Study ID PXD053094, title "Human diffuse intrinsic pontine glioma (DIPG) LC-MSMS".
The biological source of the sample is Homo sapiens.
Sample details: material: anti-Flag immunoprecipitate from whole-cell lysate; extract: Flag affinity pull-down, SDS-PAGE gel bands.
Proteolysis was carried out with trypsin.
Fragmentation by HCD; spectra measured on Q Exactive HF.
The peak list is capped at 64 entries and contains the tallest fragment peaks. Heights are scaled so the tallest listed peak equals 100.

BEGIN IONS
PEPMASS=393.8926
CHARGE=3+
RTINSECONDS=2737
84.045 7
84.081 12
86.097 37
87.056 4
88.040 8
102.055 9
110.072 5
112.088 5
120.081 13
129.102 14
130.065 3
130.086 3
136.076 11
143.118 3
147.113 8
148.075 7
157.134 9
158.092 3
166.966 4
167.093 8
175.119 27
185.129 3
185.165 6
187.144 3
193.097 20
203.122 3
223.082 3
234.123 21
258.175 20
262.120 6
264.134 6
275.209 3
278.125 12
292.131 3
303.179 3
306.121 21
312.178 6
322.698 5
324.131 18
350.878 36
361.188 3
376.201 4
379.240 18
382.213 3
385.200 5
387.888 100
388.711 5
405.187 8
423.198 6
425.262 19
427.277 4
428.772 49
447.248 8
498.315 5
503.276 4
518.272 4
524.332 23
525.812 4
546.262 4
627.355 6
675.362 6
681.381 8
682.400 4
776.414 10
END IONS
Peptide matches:
1. EH(+57.02)VIEALRR (prob. 85%)
Molecular formula: C50H86N18O15
Calculated monoisotopic mass: 1178.6520 Da
Backbone bonds with an ion: 6 of 8
Neutral mass: 1178.656 Da
Interpreted peaks: 175.119 (y1); 258.175 (y4 2+); 322.698 (y5 2+); 379.240 (y6 2+); 428.772 (y7 2+); 525.812 (y8 2+); 350.878 (y8 3+); 324.131 (b2); 423.198 (b3); 503.276 (b8 2+); 158.092 (y1-NH3); 427.277 (y3-NH3); 498.315 (y4-NH3); 627.355 (y5-NH3); 306.121 (b2-H2O); 405.187 (b3-H2O); 518.272 (b4-H2O); 102.055 (a1); 387.888 (precursor-H2O 3+); 157.134 (internal-AL-CO); 185.129 (internal-AL); 84.045 (imm. E-H2O); 86.097 (imm. L/I); 110.072 (imm. H); 112.088 (imm. R-NH3)